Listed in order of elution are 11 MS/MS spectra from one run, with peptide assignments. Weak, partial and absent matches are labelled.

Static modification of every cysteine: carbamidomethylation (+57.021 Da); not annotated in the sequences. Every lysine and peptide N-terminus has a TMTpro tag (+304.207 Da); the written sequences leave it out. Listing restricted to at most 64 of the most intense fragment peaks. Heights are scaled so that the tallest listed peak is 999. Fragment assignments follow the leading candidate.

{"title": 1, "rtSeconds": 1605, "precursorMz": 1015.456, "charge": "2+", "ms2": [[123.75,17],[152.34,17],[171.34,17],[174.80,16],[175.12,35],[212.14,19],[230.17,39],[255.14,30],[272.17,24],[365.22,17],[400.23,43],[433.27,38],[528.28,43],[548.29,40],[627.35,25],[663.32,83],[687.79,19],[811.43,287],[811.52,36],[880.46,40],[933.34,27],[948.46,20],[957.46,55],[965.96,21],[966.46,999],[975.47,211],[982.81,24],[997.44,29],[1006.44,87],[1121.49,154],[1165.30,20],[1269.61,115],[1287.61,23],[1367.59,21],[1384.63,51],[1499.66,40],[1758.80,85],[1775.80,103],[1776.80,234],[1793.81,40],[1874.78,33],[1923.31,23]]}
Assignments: 175.12 [y1] | 272.17 [y2] | 400.23 [y4] | 528.28 [y5] | 627.35 [y6] | 811.43 [y8] | 1367.59 [y14] | 433.27 [b1] | 548.29 [b2] | 663.32 [b3] | 255.14 [y2-17] | 880.46 [y9-98] | 1269.61 [y14-98] | 1384.63 [y15-98] | 1499.66 [y16-98] | 1121.49 [b9-98] | 966.46 [precursor-98^2] | 1006.44 [precursor-18^2]
Best candidate: QDDGSSSAS(+79.97)PSVQGAPR
Certainty: 0.95

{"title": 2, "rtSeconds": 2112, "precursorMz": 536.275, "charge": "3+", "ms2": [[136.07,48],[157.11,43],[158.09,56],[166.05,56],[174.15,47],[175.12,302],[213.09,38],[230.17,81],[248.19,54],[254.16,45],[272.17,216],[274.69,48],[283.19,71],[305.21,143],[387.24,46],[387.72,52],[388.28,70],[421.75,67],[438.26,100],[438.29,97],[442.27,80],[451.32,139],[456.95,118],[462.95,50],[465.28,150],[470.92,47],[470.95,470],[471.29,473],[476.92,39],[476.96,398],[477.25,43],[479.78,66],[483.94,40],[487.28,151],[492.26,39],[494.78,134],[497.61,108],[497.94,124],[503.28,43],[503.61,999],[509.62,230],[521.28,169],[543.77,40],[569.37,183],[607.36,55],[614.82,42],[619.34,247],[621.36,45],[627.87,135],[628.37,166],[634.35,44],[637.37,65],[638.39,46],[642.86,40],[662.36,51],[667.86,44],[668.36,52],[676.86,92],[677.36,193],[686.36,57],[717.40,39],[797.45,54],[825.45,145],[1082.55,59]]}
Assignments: 175.12 [y1] | 272.17 [y2] | 543.77 [y9^2] | 521.28 [b2] | 387.72 [b4^2] | 157.11 [y1-18] | 158.09 [y1-17] | 254.16 [y2-18] | 494.78 [y9-98^2] | 503.28 [b2-18] | 619.34 [b9-98^2] | 503.61 [precursor-98^3] | 305.21 [intact tag]
Best candidate: SEPRPPISS(+79.97)PR
Certainty: 0.85
Runners-up: SEPRPPIS(+79.97)SPR, probability 0.05
The doubt is over which residue is modified.

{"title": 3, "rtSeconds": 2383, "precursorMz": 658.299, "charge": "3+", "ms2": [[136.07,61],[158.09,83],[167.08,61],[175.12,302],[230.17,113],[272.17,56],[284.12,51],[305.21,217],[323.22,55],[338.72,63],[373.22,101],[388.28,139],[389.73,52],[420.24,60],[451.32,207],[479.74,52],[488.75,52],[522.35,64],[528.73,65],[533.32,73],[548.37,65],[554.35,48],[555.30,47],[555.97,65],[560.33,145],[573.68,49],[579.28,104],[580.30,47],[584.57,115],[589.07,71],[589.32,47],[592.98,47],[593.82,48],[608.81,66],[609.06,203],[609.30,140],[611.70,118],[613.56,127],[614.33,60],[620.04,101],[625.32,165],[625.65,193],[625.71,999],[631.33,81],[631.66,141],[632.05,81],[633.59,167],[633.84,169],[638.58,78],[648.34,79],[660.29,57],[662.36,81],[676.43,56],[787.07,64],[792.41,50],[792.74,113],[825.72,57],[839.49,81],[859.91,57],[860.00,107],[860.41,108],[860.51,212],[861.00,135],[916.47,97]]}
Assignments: 451.32 [y1] | 548.37 [y2] | 420.24 [b1] | 533.32 [b2] | 625.65 [precursor-98^3] | 305.21 [intact tag]
Best candidate: DLTS(+79.97)ES(+79.97)ACPPK
Certainty: 0.45
Runners-up: DLT(+79.97)SES(+79.97)ACPPK, probability 0.20; DLT(+79.97)S(+79.97)ESACPPK, probability 0.20
The doubt is over which residue is modified.

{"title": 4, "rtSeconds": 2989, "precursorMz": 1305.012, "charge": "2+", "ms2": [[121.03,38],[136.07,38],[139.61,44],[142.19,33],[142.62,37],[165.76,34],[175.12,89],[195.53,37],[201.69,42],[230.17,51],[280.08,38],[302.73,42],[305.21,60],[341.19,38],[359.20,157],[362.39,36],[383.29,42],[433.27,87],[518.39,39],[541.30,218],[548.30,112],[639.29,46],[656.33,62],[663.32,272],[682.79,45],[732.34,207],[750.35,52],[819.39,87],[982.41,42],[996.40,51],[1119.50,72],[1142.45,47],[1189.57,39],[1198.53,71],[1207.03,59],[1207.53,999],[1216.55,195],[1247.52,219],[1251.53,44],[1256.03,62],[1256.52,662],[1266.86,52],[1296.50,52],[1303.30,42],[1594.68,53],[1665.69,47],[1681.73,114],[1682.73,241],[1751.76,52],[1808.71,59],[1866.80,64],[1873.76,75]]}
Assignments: 175.12 [y1] | 359.20 [y3] | 639.29 [y5] | 433.27 [b1] | 548.30 [b2] | 663.32 [b3] | 1142.45 [b8] | 341.19 [y3-18] | 541.30 [y5-98] | 656.33 [y6-98] | 819.39 [y7-98] | 1119.50 [y10-98] | 1681.73 [y16-98] | 732.34 [b4-98] | 996.40 [b6-18] | 1594.68 [b13-98] | 1256.03 [precursor-98^2] | 1296.50 [precursor-17^2] | 136.07 [imm. Y] | 305.21 [intact tag]
Best candidate: QDDS(+79.97)PSGASYGQDYDLS(+79.97)PSR
Certainty: 0.80
Runners-up: QDDSPS(+79.97)GASYGQDYDLS(+79.97)PSR, probability 0.15
The doubt is over which residue is modified.

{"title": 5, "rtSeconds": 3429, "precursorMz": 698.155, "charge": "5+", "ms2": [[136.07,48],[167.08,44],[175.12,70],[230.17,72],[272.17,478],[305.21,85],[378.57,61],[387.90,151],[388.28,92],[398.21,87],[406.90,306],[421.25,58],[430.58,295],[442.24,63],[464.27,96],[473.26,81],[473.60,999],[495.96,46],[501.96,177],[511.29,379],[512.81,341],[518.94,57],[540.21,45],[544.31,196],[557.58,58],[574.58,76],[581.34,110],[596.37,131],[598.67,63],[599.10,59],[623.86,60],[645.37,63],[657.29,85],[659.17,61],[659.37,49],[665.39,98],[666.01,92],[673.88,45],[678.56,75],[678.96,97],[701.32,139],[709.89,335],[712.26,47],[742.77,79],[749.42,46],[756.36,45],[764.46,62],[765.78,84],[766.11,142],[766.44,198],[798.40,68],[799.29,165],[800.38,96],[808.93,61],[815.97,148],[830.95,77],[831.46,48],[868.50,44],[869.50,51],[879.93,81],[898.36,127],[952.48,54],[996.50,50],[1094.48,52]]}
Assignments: 175.12 [y1] | 272.17 [y2] | 540.21 [y4] | 712.26 [y6] | 799.29 [y7] | 898.36 [y8] | 1094.48 [y10] | 512.81 [b4^2] | 581.34 [b5^2] | 387.90 [b5^3] | 406.90 [b6^3] | 645.37 [b7^2] | 430.58 [b7^3] | 709.89 [b8^2] | 473.60 [b8^3] | 766.44 [b9^2] | 511.29 [b9^3] | 815.97 [b10^2] | 544.31 [b10^3] | 598.67 [b11^3] | 742.77 [b12^3] | 442.24 [y4-98] | 701.32 [y7-98] | 800.38 [y8-98] | 996.50 [y10-98] | 798.40 [y12-98^2] | 879.93 [y13-98^2] | 678.56 [precursor-98^5] | 596.37 [internal YK] | 136.07 [imm. Y] | 305.21 [intact tag]
Best candidate: AKTDHGAEIVYKS(+79.97)PVVSGDTS(+79.97)PR
Certainty: 0.90
Runners-up: AKTDHGAEIVYKS(+79.97)PVVSGDT(+79.97)SPR, probability 0.05
The doubt is over which residue is modified.

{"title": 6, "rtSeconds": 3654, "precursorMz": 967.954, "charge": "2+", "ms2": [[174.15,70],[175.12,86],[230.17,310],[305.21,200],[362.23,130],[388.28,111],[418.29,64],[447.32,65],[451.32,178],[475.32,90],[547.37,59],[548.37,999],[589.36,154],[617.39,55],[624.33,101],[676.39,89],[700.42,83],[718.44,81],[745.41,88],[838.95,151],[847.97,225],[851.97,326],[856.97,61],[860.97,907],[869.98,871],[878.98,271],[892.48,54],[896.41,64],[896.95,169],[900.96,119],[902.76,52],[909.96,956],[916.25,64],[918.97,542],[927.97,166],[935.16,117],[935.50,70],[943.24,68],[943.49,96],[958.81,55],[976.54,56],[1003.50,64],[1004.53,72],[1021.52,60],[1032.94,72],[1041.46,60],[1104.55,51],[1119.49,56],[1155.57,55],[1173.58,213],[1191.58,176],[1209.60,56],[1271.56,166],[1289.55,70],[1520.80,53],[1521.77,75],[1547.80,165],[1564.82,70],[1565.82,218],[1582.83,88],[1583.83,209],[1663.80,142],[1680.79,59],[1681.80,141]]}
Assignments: 451.32 [y1] | 548.37 [y2] | 362.23 [b1] | 475.32 [b2] | 589.36 [b3] | 676.39 [b4] | 1119.49 [b7] | 617.39 [y3-98] | 718.44 [y4-98] | 745.41 [b5-98] | 892.48 [b6-98] | 1021.52 [b7-98] | 1289.55 [b9-98] | 447.32 [a2] | 918.97 [precursor-98^2] | 305.21 [intact tag]
Best candidate: GLNSS(+79.97)FETS(+79.97)PK
Certainty: 0.90

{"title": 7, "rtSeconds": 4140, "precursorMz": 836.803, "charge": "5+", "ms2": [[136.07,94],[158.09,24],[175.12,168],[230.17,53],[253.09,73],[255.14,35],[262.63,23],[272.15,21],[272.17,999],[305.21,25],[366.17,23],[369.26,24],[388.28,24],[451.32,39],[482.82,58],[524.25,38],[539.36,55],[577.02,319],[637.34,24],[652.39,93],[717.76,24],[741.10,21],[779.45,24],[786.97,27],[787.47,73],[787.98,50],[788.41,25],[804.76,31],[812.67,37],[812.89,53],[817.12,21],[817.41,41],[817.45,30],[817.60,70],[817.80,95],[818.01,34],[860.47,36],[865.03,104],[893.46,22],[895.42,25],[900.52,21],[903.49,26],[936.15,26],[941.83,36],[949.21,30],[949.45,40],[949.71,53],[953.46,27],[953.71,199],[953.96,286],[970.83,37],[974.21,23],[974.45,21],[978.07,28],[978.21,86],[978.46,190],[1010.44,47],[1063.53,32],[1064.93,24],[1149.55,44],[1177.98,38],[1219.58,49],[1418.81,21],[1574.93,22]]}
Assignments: 175.12 [y1] | 272.17 [y2] | 524.25 [y4] | 262.63 [y4^2] | 637.34 [y5] | 895.42 [y7] | 1010.44 [y8] | 369.26 [b1^2] | 482.82 [b3^2] | 539.36 [b4^2] | 865.03 [b10^2] | 577.02 [b10^3] | 978.07 [b12^2] | 652.39 [b12^3] | 717.76 [b14^3] | 1219.58 [b26^3] | 158.09 [y1-17] | 255.14 [y2-17] | 253.09 [internal HD] | 366.17 [internal IHD] | 136.07 [imm. Y] | 305.21 [intact tag]
Best candidate: KVQIPVSRPDPEPVS(+79.97)DNEEDSYDEEIHDPR
Certainty: 0.35
Runners-up: KVQIPVSRPDPEPVSDNEEDS(+79.97)YDEEIHDPR, probability 0.30; KVQIPVSRPDPEPVSDNEEDSY(+79.97)DEEIHDPR, probability 0.20
The doubt is over which residue is modified.

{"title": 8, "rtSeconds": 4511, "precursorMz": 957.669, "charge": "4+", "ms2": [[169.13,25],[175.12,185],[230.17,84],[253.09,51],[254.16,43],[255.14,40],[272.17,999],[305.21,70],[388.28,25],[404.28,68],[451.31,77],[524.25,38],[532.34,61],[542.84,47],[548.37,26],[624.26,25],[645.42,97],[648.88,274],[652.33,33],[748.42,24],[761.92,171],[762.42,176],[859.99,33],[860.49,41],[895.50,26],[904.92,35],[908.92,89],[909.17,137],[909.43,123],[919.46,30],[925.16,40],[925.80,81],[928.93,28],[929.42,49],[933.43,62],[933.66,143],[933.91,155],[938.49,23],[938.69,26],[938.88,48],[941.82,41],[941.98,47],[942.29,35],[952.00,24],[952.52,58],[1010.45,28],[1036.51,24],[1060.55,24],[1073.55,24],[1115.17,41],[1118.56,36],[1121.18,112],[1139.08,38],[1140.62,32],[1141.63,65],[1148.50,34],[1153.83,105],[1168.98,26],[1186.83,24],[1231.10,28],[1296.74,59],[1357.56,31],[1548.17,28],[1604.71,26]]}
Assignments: 175.12 [y1] | 272.17 [y2] | 524.25 [y4] | 1010.45 [y8] | 404.28 [b1] | 532.34 [b2] | 645.42 [b3] | 542.84 [b7^2] | 1296.74 [b9] | 648.88 [b9^2] | 761.92 [b11^2] | 859.99 [b13^2] | 254.16 [y2-18] | 255.14 [y2-17] | 1357.56 [y11-98] | 952.00 [b15-98^2] | 1073.55 [b17-98^2] | 253.09 [internal HD] | 652.33 [internal PVSRPD] | 305.21 [intact tag] | 762.42 [b11^2 iso1] | 860.49 [b13^2 iso1]
Best candidate: VQIPVSRPDPEPVS(+79.97)DNEEDS(+79.97)YDEEIHDPR
Certainty: 0.90
Runners-up: VQIPVSRPDPEPVS(+79.97)DNEEDSY(+79.97)DEEIHDPR, probability 0.10
The doubt is over which residue is modified.

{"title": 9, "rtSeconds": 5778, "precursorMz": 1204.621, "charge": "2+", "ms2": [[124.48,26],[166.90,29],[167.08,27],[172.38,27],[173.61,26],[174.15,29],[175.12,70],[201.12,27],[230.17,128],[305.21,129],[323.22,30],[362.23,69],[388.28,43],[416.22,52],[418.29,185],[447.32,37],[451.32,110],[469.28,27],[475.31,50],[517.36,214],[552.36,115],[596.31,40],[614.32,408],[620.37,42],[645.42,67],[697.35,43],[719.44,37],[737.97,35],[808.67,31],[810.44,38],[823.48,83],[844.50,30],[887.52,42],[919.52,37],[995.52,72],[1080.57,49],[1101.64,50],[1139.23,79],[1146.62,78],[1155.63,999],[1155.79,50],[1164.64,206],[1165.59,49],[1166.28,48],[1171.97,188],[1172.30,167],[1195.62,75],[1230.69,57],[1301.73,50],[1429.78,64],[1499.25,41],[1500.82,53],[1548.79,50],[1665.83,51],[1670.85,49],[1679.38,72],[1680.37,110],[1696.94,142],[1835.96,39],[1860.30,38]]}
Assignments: 175.12 [y1] | 416.22 [y4] | 614.32 [y6] | 362.23 [b1] | 475.31 [b2] | 645.42 [b4] | 887.52 [b7] | 1101.64 [b9] | 1230.69 [b10] | 1301.73 [b11] | 1429.78 [b12] | 1500.82 [b13] | 596.31 [y6-18] | 697.35 [y7-98] | 810.44 [y8-98] | 1080.57 [y11-98] | 1665.83 [y17-98] | 1835.96 [y19-98] | 1696.94 [b15-98] | 447.32 [a2] | 1155.63 [precursor-98^2] | 1195.62 [precursor-18^2] | 305.21 [intact tag]
Best candidate: GLGLGANLTEAQALT(+79.97)PTGPSR
Certainty: 0.99

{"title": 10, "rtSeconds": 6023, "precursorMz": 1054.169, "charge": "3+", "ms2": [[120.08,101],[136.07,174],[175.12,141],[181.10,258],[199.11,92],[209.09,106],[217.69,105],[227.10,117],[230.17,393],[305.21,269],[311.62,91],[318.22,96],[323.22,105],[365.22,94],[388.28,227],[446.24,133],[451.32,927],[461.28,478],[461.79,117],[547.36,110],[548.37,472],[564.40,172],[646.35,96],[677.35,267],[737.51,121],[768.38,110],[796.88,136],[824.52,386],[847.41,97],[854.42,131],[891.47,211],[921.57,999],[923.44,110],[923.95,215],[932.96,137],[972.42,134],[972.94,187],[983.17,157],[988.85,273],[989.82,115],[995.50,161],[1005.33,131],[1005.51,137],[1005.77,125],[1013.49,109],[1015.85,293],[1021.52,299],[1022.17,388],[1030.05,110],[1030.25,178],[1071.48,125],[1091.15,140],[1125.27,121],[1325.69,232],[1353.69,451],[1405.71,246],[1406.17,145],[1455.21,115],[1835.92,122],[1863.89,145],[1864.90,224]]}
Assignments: 451.32 [y1] | 564.40 [y2] | 824.52 [y4] | 921.57 [y5] | 461.28 [y5^2] | 891.47 [b5] | 446.24 [b5^2] | 1353.69 [b9] | 677.35 [b9^2] | 646.35 [b3-17] | 1863.89 [b15-98] | 972.42 [b15-18^2] | 972.94 [b15-17^2] | 1071.48 [b17-98^2] | 1325.69 [a9] | 1021.52 [precursor-98^3] | 199.11 [internal EP-28] | 209.09 [internal EP-18] | 227.10 [internal EP] | 136.07 [imm. Y] | 305.21 [intact tag] | 1864.90 [b15-98 iso1]
Best candidate: RSDLDLGYEPEGSAS(+79.97)PT(+79.97)PPYLK
Certainty: 0.55
Runners-up: RSDLDLGYEPEGS(+79.97)ASPT(+79.97)PPYLK, probability 0.20; RSDLDLGYEPEGS(+79.97)AS(+79.97)PTPPYLK, probability 0.15
The doubt is over which residue is modified.

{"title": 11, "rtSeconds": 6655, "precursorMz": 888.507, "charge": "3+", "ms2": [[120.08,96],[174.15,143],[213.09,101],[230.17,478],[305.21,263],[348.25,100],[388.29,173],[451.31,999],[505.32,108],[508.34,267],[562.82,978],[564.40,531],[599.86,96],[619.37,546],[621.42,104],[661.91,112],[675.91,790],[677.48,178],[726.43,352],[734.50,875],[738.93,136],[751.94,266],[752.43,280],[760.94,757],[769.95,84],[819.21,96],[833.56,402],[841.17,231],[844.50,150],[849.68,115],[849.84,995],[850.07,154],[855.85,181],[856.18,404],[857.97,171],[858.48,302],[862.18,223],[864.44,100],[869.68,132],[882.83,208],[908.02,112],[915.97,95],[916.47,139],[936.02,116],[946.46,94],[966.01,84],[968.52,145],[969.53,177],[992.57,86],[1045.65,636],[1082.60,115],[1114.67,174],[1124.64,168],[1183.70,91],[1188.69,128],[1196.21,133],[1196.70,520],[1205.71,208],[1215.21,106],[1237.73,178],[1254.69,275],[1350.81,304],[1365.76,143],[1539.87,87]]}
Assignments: 451.31 [y1] | 564.40 [y2] | 677.48 [y3] | 734.50 [y4] | 833.56 [y5] | 1045.65 [y7] | 1539.87 [y11] | 505.32 [b4^2] | 1124.64 [b5] | 562.82 [b5^2] | 1237.73 [b6] | 619.37 [b6^2] | 1350.81 [b7] | 675.91 [b7^2] | 726.43 [b8^2] | 915.97 [b11^2] | 1114.67 [y8-98] | 760.94 [b9-98^2] | 348.25 [a1] | 855.85 [precursor-98^3] | 882.83 [precursor-17^3] | 213.09 [internal PD] | 305.21 [intact tag] | 856.18 [precursor-98^3 iso1] | 916.47 [b11^2 iso1]
Best candidate: AKNSDLLTS(+79.97)PDVGLLK
Certainty: 0.99

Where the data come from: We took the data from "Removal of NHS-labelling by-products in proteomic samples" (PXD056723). Species listed for the study: Homo sapiens and Bos taurus. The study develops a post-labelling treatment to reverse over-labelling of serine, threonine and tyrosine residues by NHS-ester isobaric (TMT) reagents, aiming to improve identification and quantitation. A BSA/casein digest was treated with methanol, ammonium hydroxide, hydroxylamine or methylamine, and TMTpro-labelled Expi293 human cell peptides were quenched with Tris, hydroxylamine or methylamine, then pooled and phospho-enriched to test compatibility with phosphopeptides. Peptides were generated by digestion with trypsin. For these measurements the instrument was Orbitrap Ascend and fragmentation was done by HCD.